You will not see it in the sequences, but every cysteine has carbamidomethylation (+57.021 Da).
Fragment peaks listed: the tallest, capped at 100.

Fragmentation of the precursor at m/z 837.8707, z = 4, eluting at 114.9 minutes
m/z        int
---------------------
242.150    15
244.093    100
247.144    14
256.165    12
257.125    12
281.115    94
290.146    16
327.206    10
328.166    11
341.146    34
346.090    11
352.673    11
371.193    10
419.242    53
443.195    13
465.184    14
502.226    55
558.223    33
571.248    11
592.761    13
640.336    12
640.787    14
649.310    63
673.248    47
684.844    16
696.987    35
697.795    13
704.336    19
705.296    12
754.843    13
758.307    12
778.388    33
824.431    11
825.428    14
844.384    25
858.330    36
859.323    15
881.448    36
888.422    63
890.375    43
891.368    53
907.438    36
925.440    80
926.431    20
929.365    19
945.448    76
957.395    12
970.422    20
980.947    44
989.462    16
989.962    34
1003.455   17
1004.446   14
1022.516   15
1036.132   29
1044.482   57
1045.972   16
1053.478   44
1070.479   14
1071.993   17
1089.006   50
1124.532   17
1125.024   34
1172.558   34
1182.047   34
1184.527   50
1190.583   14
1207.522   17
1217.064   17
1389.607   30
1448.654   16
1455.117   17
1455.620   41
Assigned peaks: y3 +MLR (419.242), y6 +MLD (778.388), y7 +E (907.438), y8 +H (1044.482), y9 +Q (1172.558), y14++ (925.440), y15++ +Q (989.462), y16++ +Q (1053.478), y17++ +A (1089.006), y18++ +A (1124.532), y20++ +AN (1217.064), y23++ +DDD (1389.607), y24++ +M (1455.117), y24+++ (970.422), y25+++ +V (1003.455), b2 +NE (244.093), b3 +P (341.146), b5 +VM (571.248), y15-NH3++ (980.947), int ANA (257.125), int PVM (328.166), int DDD (346.090), int PVMD (443.195), int PVMDD (558.223), int PVMDDD (673.248), y15++ 13C (989.962), y18++ 13C (1125.024), y24++ 13C (1455.620)
Likeliest peptide: NEPVMDDDANAAQQYEEQKQHEMLDMLR
ID confidence: confident
Not ruled out: none
Share of listed intensity explained: 45%; Backbone bonds with an ion: 15 of 27

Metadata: The biological material was derived from Caenorhabditis elegans. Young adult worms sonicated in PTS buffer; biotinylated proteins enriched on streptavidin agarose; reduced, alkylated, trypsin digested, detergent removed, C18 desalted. Recorded for this sample: material: whole animals, neuronal proteins labelled by TurboID; genotype: pan-neuronal pkc-1(A160E) gain of function; pan-neuronal TurboID; time: young adult; extract: streptavidin-enriched proteins, total peptides. Proteolytic enzyme: trypsin. The measurements used Q Exactive HF as the mass spectrometer and HCD for fragmentation.